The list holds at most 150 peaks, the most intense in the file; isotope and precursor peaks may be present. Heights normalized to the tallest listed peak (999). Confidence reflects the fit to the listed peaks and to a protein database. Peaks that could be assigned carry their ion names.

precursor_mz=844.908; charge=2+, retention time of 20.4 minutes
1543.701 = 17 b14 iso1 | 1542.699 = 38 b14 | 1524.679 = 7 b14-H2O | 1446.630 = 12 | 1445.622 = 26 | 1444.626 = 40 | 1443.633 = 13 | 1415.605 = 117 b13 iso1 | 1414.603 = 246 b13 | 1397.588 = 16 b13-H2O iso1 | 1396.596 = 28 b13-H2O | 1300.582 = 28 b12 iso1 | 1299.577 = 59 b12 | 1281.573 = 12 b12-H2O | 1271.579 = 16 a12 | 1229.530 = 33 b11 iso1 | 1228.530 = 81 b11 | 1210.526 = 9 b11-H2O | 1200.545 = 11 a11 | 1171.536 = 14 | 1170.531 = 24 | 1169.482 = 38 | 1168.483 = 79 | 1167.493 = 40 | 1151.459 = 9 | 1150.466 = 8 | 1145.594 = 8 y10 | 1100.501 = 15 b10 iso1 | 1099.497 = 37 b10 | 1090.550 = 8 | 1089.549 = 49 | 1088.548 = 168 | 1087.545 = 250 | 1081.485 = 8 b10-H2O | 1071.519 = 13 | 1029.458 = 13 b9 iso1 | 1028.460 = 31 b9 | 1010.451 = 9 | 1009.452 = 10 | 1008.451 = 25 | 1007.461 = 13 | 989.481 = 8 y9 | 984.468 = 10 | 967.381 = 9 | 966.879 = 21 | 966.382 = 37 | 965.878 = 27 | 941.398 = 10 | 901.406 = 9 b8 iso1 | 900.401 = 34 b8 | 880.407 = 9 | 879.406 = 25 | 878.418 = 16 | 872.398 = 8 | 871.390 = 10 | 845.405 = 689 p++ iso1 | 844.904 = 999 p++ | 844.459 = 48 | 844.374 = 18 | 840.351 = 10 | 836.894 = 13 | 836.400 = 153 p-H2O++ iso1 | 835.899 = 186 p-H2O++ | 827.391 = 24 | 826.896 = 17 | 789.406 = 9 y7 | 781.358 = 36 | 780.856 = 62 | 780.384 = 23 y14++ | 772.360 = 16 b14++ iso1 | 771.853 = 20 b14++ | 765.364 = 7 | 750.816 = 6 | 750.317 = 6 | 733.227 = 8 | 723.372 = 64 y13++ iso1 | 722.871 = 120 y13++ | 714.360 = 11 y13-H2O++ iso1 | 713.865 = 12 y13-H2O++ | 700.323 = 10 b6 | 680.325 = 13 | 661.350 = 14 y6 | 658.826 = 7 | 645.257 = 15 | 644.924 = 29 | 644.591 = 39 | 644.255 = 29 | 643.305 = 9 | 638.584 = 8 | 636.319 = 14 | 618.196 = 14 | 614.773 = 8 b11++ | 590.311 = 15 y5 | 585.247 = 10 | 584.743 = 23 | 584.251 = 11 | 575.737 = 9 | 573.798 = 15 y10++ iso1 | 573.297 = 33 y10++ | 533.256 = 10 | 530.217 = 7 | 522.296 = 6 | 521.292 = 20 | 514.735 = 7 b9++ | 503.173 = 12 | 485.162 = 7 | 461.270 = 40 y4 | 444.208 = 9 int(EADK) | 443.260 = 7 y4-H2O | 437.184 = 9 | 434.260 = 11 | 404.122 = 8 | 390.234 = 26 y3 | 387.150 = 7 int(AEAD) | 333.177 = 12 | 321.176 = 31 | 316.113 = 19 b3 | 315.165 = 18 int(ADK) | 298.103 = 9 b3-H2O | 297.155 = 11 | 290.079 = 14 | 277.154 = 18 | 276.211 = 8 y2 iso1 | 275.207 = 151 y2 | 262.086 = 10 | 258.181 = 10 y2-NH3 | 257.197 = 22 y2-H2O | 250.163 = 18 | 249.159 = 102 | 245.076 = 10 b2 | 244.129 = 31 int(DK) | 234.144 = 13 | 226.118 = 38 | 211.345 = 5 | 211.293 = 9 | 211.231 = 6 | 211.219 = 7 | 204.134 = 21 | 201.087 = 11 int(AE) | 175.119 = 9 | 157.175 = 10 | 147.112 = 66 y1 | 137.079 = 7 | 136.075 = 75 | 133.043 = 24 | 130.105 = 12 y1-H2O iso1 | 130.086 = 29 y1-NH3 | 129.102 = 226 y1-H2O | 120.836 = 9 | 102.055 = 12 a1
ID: EN(deam)AIDRAEQAEADKK
Match confidence: possible, 50%
Other candidates: EN(deam)ALDRAEQAEADKK (possible, 50%)
Neutral mass: 1687.801 Da

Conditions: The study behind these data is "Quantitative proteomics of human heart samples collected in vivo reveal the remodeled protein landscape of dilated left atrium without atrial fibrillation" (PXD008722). The sample is from Homo sapiens. Experimental condition: material: right atrium biopsy; clinical group: mitral valve regurgitation; fraction: 4. The digest was prepared with trypsin. Acquisition: HCD on Q Exactive.